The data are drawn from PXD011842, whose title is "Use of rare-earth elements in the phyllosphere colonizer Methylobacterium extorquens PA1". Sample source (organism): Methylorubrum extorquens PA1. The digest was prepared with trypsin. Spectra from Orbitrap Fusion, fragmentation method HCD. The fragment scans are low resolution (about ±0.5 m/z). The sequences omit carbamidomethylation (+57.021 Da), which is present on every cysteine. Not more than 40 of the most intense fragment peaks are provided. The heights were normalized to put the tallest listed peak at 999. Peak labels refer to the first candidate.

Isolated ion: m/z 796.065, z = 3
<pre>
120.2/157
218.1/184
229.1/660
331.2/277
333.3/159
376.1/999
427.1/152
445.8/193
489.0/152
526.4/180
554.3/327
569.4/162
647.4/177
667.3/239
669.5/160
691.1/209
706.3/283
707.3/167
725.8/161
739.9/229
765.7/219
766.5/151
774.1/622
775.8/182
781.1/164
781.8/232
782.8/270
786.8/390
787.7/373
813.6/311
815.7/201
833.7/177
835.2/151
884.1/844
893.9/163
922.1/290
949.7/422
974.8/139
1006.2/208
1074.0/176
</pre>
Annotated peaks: 376.1 b3, 884.1 y17^2, 229.1 b2, 949.7 y18^2, 813.6 y8, 331.2 y3, 667.3 y12-NH3^2 or y12-H2O^2, 739.9 y14^2, 1006.2 y19^2, 218.1 y2, 775.8 y15^2, 120.2 Imm-F
Best candidate: [Carbamyl]-NAFLMGCAGAWTLHPSQVALAK, 0.40